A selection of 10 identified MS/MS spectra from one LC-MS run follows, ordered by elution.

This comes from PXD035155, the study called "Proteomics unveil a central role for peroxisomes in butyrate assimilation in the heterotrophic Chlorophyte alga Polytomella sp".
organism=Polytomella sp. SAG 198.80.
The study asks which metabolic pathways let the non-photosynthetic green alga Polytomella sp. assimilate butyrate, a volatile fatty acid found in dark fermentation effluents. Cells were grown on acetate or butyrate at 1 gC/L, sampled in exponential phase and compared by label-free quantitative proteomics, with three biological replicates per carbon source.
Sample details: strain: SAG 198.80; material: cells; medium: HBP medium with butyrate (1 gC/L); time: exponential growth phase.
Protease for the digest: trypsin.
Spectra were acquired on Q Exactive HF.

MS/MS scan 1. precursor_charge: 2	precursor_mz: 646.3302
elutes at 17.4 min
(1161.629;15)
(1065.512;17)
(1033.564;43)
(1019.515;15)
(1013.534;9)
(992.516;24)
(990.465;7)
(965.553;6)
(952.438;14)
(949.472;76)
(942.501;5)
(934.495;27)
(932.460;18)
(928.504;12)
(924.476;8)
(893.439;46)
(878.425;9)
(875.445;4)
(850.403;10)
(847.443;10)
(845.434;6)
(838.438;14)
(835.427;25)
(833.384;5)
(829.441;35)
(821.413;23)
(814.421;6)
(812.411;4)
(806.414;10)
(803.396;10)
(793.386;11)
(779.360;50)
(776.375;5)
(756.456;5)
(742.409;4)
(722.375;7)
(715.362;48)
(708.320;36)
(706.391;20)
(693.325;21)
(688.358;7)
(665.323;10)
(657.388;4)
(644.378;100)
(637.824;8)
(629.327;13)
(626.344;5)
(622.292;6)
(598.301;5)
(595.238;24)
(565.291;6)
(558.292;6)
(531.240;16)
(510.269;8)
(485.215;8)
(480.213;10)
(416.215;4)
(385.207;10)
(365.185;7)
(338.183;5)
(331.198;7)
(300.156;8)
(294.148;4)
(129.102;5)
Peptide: GEIVSIAQEM[+15.9949]AK
P(correct): 0.90
Formula: C54H94N14O20S; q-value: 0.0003
Matched peaks: 893.439 [y8]; 829.441 [y8-CH4SO]; 992.516 [y9]; 693.325 [y6]; 629.327 [y6-CH4SO]; 806.414 [y7]; 300.156 [b3]; 637.824 [p-NH3²⁺]; 365.185 [y3]; 622.292 [y5]; 558.292 [y5-CH4SO]; 129.102 [y1-H2O]; 742.409 [y7-CH4SO]; 875.445 [y8-H2O]

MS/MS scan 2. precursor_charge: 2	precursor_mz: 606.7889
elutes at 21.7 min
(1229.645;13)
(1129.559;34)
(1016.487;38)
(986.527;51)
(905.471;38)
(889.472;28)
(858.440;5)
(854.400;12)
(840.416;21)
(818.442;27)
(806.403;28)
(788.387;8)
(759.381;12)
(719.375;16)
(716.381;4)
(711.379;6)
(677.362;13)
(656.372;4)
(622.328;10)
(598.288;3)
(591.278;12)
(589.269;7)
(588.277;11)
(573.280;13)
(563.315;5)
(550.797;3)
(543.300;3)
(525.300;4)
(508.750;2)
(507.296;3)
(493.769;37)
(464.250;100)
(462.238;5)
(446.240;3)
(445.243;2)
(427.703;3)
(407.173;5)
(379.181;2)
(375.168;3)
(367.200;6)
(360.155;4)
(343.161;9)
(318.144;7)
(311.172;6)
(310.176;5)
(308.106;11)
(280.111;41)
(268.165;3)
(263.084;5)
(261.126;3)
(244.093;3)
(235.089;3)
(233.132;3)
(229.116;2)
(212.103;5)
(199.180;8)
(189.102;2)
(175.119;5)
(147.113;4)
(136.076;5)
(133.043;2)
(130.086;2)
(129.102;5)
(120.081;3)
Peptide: C[+57.0215]FVENVPGYK
P(correct): 0.99
Formula: C55H81N13O16S; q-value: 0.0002
Matched peaks: 464.250 [y4]; 280.111 [a2]; 905.471 [y8]; 806.403 [y7]; 677.362 [y6]; 308.106 [b2]; 343.161 [VEN internal]; 788.387 [y7-H2O]; 318.144 [PGY internal]; 311.172 [NVP internal]; 367.200 [y3]; 407.173 [b3]; 129.102 [y1-H2O]; 136.076 [imm Y]; 310.176 [y2]; 563.315 [y5]; 147.113 [y1]; 446.240 [y4-H2O]; 120.081 [imm F]; 133.043 [a1]; 379.181 [a3]; 130.086 [y1-NH3]

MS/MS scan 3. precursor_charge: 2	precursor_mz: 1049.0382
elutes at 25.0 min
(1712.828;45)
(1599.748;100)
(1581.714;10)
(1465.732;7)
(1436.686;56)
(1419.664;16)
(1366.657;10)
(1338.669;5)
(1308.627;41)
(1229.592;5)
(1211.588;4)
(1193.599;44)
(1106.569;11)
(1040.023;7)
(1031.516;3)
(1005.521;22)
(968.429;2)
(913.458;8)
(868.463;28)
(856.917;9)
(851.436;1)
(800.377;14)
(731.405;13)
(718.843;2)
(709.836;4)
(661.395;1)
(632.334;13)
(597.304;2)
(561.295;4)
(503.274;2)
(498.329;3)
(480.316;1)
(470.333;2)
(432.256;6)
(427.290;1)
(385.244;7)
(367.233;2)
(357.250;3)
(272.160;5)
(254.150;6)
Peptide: ASLLLYQDSTHHVAESIGR
P(correct): 0.99
Formula: C91H145N27O30; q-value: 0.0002
Matched peaks: 1599.748 [y14]; 1436.686 [y13]; 1712.828 [y15]; 1193.599 [y11]; 1308.627 [y12]; 868.463 [y8]; 1005.521 [y9]; 1419.664 [y13-NH3]; 800.377 [y14²⁺]; 632.334 [y6]; 731.405 [y7]; 1106.569 [y10]; 856.917 [y15²⁺]; 913.458 [y16²⁺]; 385.244 [b4]; 1465.732 [b13]; 254.150 [b3-H2O]; 432.256 [y4]; 272.160 [b3]; 709.836 [y13-H2O²⁺]; 561.295 [y5]; 357.250 [a4]; 498.329 [b5]; 718.843 [y13²⁺]; 470.333 [a5]; 367.233 [b4-H2O]; 597.304 [y11²⁺]; 851.436 [y8-NH3]; 427.290 [SLLL internal]; 661.395 [b6]; 480.316 [b5-H2O]

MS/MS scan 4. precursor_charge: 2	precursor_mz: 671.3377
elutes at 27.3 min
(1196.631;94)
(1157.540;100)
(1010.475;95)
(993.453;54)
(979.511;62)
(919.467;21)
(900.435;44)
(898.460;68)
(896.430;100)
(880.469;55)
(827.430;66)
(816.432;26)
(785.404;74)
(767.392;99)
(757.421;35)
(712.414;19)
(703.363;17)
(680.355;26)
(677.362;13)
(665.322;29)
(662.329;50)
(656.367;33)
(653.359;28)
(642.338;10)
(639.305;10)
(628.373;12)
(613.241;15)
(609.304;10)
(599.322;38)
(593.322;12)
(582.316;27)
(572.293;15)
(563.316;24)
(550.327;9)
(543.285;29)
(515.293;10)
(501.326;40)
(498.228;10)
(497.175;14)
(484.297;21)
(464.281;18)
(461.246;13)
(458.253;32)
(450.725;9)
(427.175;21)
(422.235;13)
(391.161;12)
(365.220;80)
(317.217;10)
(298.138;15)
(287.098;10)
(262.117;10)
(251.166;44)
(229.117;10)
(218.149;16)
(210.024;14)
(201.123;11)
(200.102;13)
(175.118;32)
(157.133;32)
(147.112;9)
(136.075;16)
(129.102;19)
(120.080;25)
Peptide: AIFNESSEFVAK
P(correct): 0.99
Formula: C61H92N14O20; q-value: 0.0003
Matched peaks: 1157.540 [y10]; 896.430 [y8]; 767.392 [y7]; 1010.475 [y9]; 993.453 [y9-NH3]; 662.329 [p-H2O²⁺]; 157.133 [a2]; 680.355 [y6]; 120.080 [imm F]; 129.102 [y1-H2O]; 464.281 [y4]; 218.149 [y2]; 593.322 [y5]; 391.161 [FNE internal]; 201.123 [y2-NH3]; 317.217 [y3]; 147.112 [y1]

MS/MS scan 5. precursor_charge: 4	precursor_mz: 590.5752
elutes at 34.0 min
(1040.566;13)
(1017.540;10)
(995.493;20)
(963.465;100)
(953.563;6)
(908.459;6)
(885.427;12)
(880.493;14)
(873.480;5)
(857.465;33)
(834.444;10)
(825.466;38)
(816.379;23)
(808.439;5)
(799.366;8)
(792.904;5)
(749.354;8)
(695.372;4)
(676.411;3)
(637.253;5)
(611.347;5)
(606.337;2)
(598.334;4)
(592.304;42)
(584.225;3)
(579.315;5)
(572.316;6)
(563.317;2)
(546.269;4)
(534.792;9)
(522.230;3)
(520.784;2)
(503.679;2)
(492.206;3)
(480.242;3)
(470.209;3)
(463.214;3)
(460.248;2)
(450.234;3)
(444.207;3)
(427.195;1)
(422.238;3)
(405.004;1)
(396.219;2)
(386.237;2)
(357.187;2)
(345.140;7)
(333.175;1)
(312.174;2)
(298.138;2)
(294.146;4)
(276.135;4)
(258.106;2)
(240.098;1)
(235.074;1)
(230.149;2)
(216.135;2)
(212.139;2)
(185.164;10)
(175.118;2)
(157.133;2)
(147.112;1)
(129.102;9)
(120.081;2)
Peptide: VLASM[+15.9949]KPGATLGLSHGFLLGVM[+15.9949]K
P(correct): 0.90
Formula: C106H179N27O29S2; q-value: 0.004
Matched peaks: 825.466 [y17-CH4SO²⁺]; 857.465 [y17²⁺]; 880.493 [y8]; 185.164 [a2]; 1017.540 [y9]; 534.792 [b11-NH3²⁺]; 129.102 [y1-H2O]; 276.135 [y2-H2O]; 294.146 [y2]; 676.411 [y6]; 450.234 [y4]; 386.237 [y4-CH4SO]; 120.081 [imm F]; 563.317 [y5]; 230.149 [y2-CH4SO]; 147.112 [y1]

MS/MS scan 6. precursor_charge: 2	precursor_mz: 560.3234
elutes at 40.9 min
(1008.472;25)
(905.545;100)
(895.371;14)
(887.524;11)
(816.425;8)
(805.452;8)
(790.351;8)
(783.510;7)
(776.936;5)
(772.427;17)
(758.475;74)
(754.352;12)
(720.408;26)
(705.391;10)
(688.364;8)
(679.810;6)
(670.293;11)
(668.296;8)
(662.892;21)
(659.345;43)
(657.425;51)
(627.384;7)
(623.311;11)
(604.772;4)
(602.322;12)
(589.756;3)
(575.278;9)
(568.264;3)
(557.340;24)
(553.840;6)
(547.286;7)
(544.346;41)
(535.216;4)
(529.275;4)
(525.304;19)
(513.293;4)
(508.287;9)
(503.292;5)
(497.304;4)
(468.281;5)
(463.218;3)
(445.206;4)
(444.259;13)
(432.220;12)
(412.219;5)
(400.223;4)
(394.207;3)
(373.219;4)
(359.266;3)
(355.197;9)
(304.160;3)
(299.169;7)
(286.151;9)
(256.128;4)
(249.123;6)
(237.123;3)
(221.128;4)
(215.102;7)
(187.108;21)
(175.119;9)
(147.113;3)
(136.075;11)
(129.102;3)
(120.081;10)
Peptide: DVFTIGQIVK
P(correct): 0.99
Formula: C52H86N12O15; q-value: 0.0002
Matched peaks: 905.545 [y8]; 758.475 [y7]; 657.425 [y6]; 544.346 [y5]; 187.108 [a2]; 120.081 [imm F]; 215.102 [b2]; 299.169 [IGQ internal]; 249.123 [FT internal]; 445.206 [b4-H2O]; 221.128 [FT-CO internal]; 359.266 [y3]; 129.102 [y1-H2O]; 147.113 [y1]; 463.218 [b4]

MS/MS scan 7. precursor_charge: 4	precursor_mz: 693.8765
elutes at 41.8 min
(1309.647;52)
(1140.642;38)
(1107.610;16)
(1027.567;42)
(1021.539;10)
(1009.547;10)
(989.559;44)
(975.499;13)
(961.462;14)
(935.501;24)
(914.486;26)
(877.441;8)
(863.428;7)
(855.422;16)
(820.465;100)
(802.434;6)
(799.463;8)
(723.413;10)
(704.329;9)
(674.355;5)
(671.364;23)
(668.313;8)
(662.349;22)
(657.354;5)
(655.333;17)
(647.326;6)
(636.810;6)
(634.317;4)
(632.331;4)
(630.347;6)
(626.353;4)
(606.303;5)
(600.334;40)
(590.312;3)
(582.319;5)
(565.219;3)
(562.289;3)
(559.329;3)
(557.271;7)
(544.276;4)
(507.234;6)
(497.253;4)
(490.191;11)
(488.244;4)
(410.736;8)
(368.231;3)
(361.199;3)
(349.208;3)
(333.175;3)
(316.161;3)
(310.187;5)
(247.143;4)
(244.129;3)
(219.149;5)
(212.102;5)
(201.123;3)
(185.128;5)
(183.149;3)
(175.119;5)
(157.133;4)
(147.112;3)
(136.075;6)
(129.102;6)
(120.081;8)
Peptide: LAVGM[+15.9949]PFKDVATSDAILLDKAPGIADK
P(correct): 0.90
Formula: C124H206N30O39S; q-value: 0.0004
Matched peaks: 1027.567 [y10]; 600.334 [y6]; 1140.642 [y11]; 914.486 [y9]; 671.364 [y7]; 975.499 [b9]; 1009.547 [y10-H2O]; 120.081 [imm F]; 799.463 [y8]; 129.102 [y1-H2O]; 185.128 [b2]; 582.319 [y6-H2O]; 157.133 [a2]; 488.244 [b5]; 244.129 [y2-H2O]; 147.112 [y1]; 333.175 [y3]

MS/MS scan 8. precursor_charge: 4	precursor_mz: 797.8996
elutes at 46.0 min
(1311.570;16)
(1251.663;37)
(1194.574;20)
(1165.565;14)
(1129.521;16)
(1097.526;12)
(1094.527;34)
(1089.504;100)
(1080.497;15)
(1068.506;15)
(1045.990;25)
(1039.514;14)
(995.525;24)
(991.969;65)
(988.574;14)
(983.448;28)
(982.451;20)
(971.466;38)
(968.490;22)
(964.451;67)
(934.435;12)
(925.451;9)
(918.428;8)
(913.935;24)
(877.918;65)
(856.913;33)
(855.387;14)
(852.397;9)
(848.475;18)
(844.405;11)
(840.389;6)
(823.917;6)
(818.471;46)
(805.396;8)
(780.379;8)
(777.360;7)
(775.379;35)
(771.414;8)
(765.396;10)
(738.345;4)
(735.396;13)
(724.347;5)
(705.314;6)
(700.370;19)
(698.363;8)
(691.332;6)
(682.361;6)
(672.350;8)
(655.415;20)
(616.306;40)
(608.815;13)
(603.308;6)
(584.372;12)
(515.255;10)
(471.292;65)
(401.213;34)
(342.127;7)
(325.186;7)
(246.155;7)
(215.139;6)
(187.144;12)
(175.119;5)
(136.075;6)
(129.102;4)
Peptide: MKNNAIVGNIGHFDNEIDM[+15.9949]AGLYAIPNIK
P(correct): 0.90
Formula: C140H222N38O43S2; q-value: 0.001
Matched peaks: 991.969 [b18²⁺]; 877.918 [b16²⁺]; 471.292 [y4]; 818.471 [y7]; 983.448 [b18-NH3²⁺]; 655.415 [y6]; 1129.521 [b21²⁺]; 988.574 [y9]; 584.372 [y5]; 925.451 [b9-NH3]; 771.414 [b7]; 672.350 [b6]; 325.186 [IPN internal]; 136.075 [imm Y]; 129.102 [y1-H2O]

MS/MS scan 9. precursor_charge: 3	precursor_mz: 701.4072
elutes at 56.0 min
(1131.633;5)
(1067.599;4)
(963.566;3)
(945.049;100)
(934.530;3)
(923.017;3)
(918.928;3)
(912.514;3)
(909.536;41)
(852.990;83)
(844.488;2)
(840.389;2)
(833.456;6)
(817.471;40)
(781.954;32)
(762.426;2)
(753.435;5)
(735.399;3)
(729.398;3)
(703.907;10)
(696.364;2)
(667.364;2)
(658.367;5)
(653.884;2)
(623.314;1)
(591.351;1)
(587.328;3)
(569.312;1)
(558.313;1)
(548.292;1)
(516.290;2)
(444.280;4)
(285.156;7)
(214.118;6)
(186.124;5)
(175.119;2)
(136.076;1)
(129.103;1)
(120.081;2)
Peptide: NVAIAAGVTSAALLATIAYRR
P(correct): 0.90
Formula: C93H160N28O27; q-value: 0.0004
Matched peaks: 945.049 [y19²⁺]; 852.990 [y17²⁺]; 909.536 [y18²⁺]; 817.471 [y16²⁺]; 781.954 [y15²⁺]; 703.907 [y13²⁺]; 285.156 [b3]; 214.118 [b2]; 833.456 [y7-NH3]; 753.435 [y14²⁺]; 186.124 [a2]; 963.566 [y8]; 762.426 [y6-NH3]; 175.119 [y1]; 548.292 [y4-NH3]; 136.076 [imm Y]

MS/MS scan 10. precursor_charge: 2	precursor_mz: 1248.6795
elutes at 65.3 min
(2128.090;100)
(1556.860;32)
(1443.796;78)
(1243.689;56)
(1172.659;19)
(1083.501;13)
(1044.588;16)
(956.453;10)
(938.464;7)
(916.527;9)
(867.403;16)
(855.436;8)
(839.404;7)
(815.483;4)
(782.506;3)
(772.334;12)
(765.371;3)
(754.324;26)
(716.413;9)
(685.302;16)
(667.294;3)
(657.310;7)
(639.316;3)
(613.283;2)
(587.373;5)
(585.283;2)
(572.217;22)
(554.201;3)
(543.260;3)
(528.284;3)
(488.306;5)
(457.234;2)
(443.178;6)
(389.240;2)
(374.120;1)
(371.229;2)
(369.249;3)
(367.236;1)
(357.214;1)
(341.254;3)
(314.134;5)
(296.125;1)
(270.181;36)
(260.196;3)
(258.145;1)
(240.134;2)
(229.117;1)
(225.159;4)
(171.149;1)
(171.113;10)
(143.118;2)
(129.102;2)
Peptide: AVVVPTDEELSIAQQTVEVVEKL
P(correct): 0.99
Formula: C110H186N26O39; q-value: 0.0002
Matched peaks: 2128.090 [y19]; 1443.796 [y13]; 1243.689 [y11]; 270.181 [b3]; 1556.860 [y14]; 572.217 [PTDEE internal]; 1172.659 [y10]; 1044.588 [y9]; 685.302 [PTDEEL internal]; 171.113 [b2]; 916.527 [y8]; 716.413 [y6]; 443.178 [PTDE internal]; 488.306 [y4]; 314.134 [PTD internal]; 587.373 [y5]; 815.483 [y7]; 260.196 [y2]; 341.254 [a4]; 369.249 [b4]; 240.134 [EK-H2O internal]; 371.229 [y3-H2O]; 389.240 [y3]; 143.118 [a2]; 374.120 [DEE internal]; 296.125 [PTD-H2O internal]; 258.145 [EK internal]; 357.214 [VEK internal]; 229.117 [VE internal]